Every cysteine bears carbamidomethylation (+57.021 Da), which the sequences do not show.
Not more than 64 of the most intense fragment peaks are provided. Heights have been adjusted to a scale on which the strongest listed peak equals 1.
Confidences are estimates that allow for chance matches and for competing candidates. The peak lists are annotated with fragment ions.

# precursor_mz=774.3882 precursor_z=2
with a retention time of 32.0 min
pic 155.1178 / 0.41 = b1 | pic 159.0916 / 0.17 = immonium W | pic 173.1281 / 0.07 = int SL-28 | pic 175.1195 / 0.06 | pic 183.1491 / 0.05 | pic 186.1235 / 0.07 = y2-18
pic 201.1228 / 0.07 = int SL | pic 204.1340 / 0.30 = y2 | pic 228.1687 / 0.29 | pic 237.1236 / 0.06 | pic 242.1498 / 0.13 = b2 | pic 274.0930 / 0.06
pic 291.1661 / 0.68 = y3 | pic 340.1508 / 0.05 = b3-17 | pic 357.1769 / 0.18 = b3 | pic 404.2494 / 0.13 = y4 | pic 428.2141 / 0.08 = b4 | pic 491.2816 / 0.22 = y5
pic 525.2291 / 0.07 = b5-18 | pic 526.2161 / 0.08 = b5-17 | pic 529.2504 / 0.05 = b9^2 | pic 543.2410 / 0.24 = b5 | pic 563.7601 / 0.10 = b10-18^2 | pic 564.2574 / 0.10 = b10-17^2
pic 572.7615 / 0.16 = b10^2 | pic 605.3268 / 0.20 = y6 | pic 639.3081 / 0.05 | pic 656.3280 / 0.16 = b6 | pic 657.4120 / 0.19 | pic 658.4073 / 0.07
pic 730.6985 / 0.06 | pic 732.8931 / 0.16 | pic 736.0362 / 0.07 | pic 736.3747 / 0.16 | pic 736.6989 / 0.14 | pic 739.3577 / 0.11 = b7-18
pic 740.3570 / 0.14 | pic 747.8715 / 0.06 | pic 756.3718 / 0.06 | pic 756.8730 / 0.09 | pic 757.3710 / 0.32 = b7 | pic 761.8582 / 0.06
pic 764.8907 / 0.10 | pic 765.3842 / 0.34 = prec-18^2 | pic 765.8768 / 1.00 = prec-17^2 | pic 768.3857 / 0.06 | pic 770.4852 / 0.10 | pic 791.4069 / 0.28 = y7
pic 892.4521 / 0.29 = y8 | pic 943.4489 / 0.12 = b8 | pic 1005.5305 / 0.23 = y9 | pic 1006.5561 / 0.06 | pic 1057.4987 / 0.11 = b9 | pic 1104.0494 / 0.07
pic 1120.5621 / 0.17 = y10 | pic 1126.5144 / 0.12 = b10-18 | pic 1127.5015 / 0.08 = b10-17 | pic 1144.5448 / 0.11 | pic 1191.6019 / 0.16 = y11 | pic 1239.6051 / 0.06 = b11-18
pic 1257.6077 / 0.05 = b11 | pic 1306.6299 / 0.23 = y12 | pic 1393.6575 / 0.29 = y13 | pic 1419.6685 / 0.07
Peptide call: (+26)-KSDADLTWNSLSGK, probable
Precursor error: -0.6 ppm
Matched intensity: 76%
From protein: Lactotransferrin (LTF, O77811)
Location: 447-460
Observed mass: 1546.762 Da

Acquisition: This one is from Equus caballus. Sample conditions: material: spermatozoa (semen pellet). Digested with trypsin. Precursors were fragmented using HCD; instrument: Q Exactive HF.